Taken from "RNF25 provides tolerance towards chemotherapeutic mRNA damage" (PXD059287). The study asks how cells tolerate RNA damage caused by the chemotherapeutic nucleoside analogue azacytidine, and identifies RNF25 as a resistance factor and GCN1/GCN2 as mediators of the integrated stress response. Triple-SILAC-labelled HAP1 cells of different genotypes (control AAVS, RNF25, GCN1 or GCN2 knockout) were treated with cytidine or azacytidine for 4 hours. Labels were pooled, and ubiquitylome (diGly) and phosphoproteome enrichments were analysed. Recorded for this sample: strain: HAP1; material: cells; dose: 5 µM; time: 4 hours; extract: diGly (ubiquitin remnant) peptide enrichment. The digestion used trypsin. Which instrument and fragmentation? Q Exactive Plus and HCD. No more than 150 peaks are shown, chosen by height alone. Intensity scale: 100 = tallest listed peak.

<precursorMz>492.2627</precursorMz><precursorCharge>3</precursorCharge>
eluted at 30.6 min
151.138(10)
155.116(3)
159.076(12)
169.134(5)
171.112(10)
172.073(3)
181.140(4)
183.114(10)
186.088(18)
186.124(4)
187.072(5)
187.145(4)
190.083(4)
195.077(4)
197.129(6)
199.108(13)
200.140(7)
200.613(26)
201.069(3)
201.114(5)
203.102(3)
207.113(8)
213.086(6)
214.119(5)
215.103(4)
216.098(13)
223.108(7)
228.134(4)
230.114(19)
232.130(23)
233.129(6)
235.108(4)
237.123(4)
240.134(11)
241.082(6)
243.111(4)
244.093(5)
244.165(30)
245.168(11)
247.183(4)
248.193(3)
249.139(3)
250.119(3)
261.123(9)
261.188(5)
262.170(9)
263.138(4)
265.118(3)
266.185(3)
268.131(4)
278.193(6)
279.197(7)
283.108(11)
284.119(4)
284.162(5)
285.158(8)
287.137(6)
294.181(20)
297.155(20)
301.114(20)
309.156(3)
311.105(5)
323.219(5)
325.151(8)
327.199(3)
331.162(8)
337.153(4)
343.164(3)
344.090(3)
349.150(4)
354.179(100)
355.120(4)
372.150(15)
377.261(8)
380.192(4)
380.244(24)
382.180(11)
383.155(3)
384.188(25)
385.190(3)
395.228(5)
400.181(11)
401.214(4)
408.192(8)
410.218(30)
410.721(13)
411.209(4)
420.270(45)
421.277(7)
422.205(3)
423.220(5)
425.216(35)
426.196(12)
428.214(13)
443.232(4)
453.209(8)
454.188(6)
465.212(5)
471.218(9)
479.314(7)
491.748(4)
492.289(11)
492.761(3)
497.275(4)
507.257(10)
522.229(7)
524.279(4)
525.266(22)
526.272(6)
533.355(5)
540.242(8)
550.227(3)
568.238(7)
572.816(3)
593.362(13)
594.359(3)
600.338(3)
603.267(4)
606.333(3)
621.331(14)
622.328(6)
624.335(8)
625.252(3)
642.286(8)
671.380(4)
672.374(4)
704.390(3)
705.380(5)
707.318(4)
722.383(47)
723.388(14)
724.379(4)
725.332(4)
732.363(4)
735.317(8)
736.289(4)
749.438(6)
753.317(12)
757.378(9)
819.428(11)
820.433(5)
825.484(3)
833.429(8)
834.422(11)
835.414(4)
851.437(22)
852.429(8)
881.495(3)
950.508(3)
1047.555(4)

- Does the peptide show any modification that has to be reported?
  The answer is yes: a SILAC label on K13.

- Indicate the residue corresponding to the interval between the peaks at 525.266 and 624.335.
  Here the gap is 99.069, a match for valine (V) with its residue mass of 99.068.

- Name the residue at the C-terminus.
  Lysine, i.e. K.

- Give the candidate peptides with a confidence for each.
  TQTPPVEENVTQK(+4.03)
Probability correct: 99%

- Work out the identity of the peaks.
  151.138 y1; 213.086 b2-NH3; 230.114 b2; 261.188 y2-H2O; 262.170 y2-NH3; 279.197 y2; 331.162 b3; 380.244 y3; 428.214 b4; 479.314 y4; 497.275 a5; 507.257 b5-H2O; 524.279 y9 2+; 525.266 b5; 526.272 b5 isotope; 572.816 y10 2+; 593.362 y5; 606.333 b6-H2O; 624.335 b6; 704.390 y6-H2O; 705.380 y6-NH3; 833.429 y7-H2O; 834.422 y7-NH3; 851.437 y7; 950.508 y8; 1047.555 y9

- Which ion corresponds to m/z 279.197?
  It is y2 at m/z 279.197: the last 2 residues (QK), charge 1+.